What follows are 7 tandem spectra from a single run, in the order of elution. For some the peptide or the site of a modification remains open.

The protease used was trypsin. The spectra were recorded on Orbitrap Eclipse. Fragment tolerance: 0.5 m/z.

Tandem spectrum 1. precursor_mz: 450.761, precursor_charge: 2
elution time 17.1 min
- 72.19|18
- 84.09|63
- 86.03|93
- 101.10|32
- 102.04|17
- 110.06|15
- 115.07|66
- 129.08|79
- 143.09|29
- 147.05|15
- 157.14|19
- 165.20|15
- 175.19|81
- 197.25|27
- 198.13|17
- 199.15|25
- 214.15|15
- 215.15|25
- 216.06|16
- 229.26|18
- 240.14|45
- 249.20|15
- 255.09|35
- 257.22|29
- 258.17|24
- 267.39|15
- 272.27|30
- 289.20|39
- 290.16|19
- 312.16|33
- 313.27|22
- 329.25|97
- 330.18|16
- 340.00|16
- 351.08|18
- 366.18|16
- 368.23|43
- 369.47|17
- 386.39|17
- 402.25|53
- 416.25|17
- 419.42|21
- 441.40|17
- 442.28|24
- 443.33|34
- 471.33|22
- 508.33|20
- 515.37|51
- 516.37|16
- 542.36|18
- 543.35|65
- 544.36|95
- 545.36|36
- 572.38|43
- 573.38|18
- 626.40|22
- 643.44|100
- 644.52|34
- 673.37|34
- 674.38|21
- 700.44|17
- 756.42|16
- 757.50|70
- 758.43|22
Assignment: KEAAPEKK (confidence 80%)
Peaks accounted for:
101.10  a1
129.08  y1-18
147.05  y1
240.14  b2-18
257.22  y2-18
312.16  b3-17
329.25  b3
572.38  y5
573.38  y5 iso1
626.40  b6
643.44  y6
644.52  y6 iso1

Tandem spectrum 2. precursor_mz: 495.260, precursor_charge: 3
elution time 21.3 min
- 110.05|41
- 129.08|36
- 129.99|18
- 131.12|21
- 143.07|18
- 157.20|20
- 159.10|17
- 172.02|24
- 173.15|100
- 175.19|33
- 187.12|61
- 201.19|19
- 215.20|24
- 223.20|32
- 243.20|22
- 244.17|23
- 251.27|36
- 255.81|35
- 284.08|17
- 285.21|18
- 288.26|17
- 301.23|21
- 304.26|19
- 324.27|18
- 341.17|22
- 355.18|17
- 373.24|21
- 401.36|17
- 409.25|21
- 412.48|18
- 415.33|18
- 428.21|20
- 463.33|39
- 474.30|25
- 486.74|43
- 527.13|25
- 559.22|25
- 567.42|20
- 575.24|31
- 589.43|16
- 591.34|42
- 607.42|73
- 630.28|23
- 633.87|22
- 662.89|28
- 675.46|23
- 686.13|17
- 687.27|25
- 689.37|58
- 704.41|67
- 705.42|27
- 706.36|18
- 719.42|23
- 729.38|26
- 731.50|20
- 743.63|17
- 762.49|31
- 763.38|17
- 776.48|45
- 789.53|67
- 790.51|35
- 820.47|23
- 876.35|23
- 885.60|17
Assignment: HLPSTEPDPHVVR (confidence 45%)
Peaks accounted for:
110.05  immonium H
157.20  y1-18
175.19  y1
223.20  a2
251.27  b2
255.81  y4(2+)
373.24  y3
589.43  y5-18
607.42  y5
762.49  b7
763.38  b7 iso1

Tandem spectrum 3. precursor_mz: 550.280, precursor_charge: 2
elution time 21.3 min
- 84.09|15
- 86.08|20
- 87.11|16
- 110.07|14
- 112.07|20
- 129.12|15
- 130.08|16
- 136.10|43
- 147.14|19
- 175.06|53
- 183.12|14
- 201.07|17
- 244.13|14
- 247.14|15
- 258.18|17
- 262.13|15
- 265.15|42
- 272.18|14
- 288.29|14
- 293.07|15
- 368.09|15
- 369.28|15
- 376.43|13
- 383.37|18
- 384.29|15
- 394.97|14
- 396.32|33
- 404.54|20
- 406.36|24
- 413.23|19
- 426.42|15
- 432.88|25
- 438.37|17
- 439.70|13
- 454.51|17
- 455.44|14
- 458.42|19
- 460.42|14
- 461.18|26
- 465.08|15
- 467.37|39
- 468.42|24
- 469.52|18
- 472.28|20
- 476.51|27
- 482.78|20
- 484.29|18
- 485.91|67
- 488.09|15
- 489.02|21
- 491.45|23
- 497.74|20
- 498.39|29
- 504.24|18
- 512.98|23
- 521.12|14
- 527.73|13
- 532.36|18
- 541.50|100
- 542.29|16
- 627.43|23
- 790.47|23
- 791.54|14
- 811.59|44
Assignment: EYYERALR (confidence 60%)
Peaks accounted for:
86.08  immonium L/I
136.10  immonium Y
175.06  y1
265.15  a2
288.29  y2
293.07  b2
485.91  y7(2+)
541.50  p-18(2+)

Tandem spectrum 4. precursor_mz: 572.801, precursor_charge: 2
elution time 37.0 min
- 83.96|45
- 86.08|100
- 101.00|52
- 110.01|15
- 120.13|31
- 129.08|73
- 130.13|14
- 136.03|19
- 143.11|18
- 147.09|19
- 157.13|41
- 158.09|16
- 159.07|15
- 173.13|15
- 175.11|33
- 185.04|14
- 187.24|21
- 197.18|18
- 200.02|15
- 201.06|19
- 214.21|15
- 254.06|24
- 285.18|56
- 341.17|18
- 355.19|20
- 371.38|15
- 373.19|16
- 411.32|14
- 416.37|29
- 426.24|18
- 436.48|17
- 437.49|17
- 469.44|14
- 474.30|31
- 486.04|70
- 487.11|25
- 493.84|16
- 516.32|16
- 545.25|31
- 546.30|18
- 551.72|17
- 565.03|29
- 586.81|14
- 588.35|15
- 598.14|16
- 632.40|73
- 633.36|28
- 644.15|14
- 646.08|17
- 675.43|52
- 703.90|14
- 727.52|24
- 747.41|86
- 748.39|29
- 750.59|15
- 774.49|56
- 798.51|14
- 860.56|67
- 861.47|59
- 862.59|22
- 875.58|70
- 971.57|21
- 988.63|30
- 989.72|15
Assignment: GVQLDSAGLER (confidence 95%)
Matched intensity: 37%
Backbone bonds with an ion: 7 of 10
Order not fixed by the main ion series: G1-V2, G8-E10
Peaks accounted for:
86.08  immonium L/I
129.08  a2
157.13  b2
175.11  y1
285.18  b3
474.30  y4
545.25  y5
632.40  y6
633.36  y6 iso1
747.41  y7
748.39  y7 iso1
860.56  y8
988.63  y9
989.72  y9 iso1

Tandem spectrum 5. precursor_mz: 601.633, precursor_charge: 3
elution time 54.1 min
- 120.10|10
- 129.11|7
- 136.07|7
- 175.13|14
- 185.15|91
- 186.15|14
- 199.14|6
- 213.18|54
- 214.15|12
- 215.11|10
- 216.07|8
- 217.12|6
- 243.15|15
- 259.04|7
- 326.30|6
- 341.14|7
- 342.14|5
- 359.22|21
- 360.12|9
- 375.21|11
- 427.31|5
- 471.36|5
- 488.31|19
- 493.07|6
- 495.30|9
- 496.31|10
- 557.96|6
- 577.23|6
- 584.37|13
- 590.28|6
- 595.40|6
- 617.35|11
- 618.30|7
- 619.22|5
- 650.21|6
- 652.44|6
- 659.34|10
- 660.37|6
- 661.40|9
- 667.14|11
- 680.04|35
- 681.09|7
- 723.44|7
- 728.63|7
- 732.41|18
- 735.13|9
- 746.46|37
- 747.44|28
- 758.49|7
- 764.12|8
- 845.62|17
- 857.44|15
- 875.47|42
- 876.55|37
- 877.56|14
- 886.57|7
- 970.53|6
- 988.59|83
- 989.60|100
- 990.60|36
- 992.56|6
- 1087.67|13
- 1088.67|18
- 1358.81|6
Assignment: TNTQPFDLQVYHPSR (confidence 90%)
Matched intensity: 16%
Backbone bonds with an ion: 8 of 14
Order not fixed by the main ion series: T1-Q4, P5-F6, D7-L8, P13-S14
Peaks accounted for:
120.10  immonium F
136.07  immonium Y
175.13  y1
199.14  b2-17
341.14  y3-18
359.22  y3
427.31  b4-18
496.31  y4
557.96  y9(2+)
659.34  y5
661.40  a6
680.04  y11(2+)
735.13  y12-18(2+)
758.49  y6
886.57  y7
1358.81  y11

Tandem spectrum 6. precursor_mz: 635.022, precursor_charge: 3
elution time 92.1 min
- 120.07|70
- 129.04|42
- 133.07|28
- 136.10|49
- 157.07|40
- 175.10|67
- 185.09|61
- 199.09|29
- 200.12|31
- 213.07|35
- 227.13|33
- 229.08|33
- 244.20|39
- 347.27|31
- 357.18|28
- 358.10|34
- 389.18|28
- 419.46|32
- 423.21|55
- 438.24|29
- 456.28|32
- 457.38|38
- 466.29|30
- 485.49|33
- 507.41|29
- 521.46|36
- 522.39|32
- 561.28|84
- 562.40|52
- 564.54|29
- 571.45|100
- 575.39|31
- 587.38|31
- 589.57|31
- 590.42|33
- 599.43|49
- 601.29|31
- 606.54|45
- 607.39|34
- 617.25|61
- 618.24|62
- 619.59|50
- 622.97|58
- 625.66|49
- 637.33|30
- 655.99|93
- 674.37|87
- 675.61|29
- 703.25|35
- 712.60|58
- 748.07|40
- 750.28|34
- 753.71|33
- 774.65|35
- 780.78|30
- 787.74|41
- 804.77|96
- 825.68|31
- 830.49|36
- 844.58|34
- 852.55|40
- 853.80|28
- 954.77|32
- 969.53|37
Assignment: AGKDLVSSLTSGLLTIGDR (confidence 95%)
Matched intensity: 17%
Backbone bonds with an ion: 7 of 18
Order not fixed by the main ion series: A1-G2, K3-T10, G12-L13, T15-I16, G17-D18
Peaks accounted for:
129.04  b2
157.07  y1-18
175.10  y1
229.08  a3
347.27  y3
466.29  y9(2+)
561.28  y5
564.54  y11-18(2+)
674.37  y6
844.58  y8

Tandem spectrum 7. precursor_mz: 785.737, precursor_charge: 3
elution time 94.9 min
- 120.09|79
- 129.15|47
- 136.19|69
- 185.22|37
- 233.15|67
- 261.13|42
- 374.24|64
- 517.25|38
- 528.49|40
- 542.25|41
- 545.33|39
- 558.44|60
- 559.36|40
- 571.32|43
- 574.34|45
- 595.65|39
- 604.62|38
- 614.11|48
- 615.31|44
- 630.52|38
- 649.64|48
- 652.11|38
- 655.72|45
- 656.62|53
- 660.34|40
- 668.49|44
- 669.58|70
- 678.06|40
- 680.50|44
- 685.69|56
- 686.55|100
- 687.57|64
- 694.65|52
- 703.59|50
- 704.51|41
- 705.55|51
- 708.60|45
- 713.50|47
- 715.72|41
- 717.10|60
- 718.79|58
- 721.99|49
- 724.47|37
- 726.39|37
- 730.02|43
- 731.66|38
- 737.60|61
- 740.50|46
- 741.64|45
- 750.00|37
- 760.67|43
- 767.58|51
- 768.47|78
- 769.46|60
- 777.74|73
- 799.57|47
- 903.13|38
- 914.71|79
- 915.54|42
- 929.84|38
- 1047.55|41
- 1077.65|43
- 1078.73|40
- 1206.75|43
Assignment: LFSAGLNGEIM(+15.99)EYDLQALNIK (confidence 95%)
Matched intensity: 25%
Backbone bonds with an ion: 9 of 20
Order not fixed by the main ion series: L1-F2, S3-N7, G8-M11, A17-L18, N19-K21
Peaks accounted for:
120.09  immonium F
136.19  immonium Y
233.15  a2
261.13  b2
374.24  y3
558.44  y5
686.55  y6
703.59  b7
799.57  y7
914.71  y8
915.54  y8 iso1
1077.65  y9
1206.75  y10